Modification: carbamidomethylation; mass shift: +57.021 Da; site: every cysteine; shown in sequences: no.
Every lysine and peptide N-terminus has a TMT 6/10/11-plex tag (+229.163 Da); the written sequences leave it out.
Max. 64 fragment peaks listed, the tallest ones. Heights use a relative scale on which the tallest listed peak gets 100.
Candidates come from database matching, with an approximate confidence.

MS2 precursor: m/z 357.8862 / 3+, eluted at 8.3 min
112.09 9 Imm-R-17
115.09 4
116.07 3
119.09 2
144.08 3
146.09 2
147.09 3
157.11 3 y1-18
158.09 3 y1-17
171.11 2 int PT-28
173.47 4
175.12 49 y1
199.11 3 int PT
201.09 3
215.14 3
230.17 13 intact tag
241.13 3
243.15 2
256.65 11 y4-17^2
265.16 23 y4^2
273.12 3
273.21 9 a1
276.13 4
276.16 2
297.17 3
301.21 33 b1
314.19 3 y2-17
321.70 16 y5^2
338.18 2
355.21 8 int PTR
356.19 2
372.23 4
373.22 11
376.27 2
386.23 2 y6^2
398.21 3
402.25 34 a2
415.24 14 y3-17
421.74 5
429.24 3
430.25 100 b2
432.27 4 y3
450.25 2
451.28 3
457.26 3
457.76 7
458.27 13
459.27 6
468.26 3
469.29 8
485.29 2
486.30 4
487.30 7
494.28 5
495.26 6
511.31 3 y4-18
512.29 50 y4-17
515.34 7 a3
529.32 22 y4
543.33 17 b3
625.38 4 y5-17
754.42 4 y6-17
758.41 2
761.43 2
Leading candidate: AEIPTRR
Confidence: secure
Close rivals: none
PTMs: only the fixed ones | Molecular formula: C43[13C]4H83N14[15N]O13 | Calculated mass: 1070.6399 Da | Intensity explained: 75% | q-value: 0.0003 | Protein: Peptidyl-tRNA hydrolase-like protein (CTHT_0015900, G0S241) | Location: 240-246 | Species: Chaetomium thermophilum | Measured neutral mass: 1070.637 Da | Order not shown by the fragments: T5-R6

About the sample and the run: The sample under study is from Thermochaetoides thermophila. Conditions of this sample: strain: CGMCC 3.17990; material: mycelium; medium: CCM medium; time: 3 days growth; temperature: 30, 50 and 55 °C mixed in one TMT set; fraction: 12. Digestion protease: trypsin. How were the spectra acquired? On Q Exactive Plus, using HCD.